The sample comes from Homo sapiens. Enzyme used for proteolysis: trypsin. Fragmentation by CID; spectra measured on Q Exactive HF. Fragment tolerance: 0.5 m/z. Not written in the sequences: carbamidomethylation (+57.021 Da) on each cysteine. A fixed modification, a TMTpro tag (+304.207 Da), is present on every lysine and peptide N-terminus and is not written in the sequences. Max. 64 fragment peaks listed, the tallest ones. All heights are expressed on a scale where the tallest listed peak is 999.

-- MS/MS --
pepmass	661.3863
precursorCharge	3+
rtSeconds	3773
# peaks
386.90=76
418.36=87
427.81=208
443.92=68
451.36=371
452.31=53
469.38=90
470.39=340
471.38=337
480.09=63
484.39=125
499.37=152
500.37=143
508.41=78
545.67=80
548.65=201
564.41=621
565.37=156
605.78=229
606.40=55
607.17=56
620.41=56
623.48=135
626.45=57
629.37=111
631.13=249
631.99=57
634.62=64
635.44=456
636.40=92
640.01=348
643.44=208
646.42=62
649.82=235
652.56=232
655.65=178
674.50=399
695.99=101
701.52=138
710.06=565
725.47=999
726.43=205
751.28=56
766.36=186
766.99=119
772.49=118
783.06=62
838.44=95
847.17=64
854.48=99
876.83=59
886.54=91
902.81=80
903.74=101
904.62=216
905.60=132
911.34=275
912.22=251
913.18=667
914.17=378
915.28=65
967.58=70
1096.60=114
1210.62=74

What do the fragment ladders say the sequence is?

Precursor neutral mass is 1981.137 Da (m/z 661.3863, charge state 3+).

The y ions, taken from the C-terminus, build up from water plus a proton (19.018):
y1 451.36: +432.34 = K(+304.21)
y2 564.41: +113.05 = L/I
y3 635.44: +71.03 = A
y4 772.49: +137.05 = H
y5 886.54: +114.05 = N
From the end of the y ladder to the whole peptide (MH+): 1095.60 = a gap (residues unknown)

b series, reading in from the N-terminus, initial value a proton (1.007):
b1 418.36: +417.35 = L/I with the terminal +304.21
b? 854.48: +436.12 = a gap (residues unknown)
b? 967.58: +113.10 = L/I
b? 1096.60: +129.02 = E
b? 1210.62: +114.02 = N

Together the steps give L[436.12]LENHALK, with each open stretch written as its mass. L = Leu or Ile.

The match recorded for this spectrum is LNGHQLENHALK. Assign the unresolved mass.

NGHQ weighs 436.182, for the gap of 436.12.
Its calculated mass is 1981.135 Da, and the precursor gives 1981.137.

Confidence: confident
Identified fragments: {"y1": 451.36, "y2": 564.41, "y3": 635.44, "y4": 772.49, "y4²⁺": 386.90, "y5": 886.54, "y6²⁺": 508.41, "y11²⁺": 783.06, "b1": 418.36, "b5": 854.48, "b5²⁺": 427.81, "b6": 967.58, "b7": 1096.60, "b8": 1210.62, "b8²⁺": 605.78, "b9²⁺": 674.50, "b10²⁺": 710.06, "b11²⁺": 766.36, "b6²⁺ or y10³⁺": 484.39, "precursor-H2O³⁺": 655.65, "y1 iso1": 452.31, "y2 iso1": 565.37, "y3 iso1": 636.40}